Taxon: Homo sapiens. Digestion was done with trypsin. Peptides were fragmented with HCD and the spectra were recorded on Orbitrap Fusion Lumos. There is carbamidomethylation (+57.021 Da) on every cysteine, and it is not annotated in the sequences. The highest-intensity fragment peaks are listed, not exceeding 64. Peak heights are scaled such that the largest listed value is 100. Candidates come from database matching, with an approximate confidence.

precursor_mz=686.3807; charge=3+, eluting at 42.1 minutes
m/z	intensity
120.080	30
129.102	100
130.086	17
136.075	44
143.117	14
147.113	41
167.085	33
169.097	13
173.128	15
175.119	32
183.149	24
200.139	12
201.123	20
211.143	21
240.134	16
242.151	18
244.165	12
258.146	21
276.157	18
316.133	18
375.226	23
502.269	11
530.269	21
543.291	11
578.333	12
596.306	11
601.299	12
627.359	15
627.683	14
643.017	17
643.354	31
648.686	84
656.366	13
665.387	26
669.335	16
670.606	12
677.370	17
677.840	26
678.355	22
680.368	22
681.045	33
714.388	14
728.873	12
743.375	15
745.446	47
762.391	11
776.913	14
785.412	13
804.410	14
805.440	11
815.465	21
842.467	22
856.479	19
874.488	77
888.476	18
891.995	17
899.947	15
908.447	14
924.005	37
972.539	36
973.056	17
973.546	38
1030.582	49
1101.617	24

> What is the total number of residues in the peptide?
It contains 20 residues.

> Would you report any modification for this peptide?
Reportable modification: yes; oxidation on M4.

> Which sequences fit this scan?
IPAM[+15.9949]TIAKNAGVEGSLIVEK
ID confidence: confident, 99%

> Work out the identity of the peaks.
147.11 (y1), 276.16 (y2), 375.23 (y3), 745.45 (y7), 874.49 (y8), 973.55 (y9), 1030.58 (y10), 1101.62 (y11), 888.48 (y17^2), 924.01 (y18^2), 972.54 (y19^2), 648.69 (y19^3), 211.14 (b2), 530.27 (b5), 643.35 (b6), 714.39 (b7), 842.47 (b8), 728.87 (b15^2), 785.41 (b16^2), 129.10 (y1-18), 130.09 (y1-17), 258.15 (y2-18), 856.48 (y8-18), 776.91 (b16-17^2), 183.15 (a2), 502.27 (a5), 680.37 (p-18^3), 169.10 (internal PA), 173.13 (internal SL-28), 200.14 (internal AK), 201.12 (internal SL), 316.13 (internal PAM[+15.9949]), 601.30 (internal PAM[+15.9949]TIA)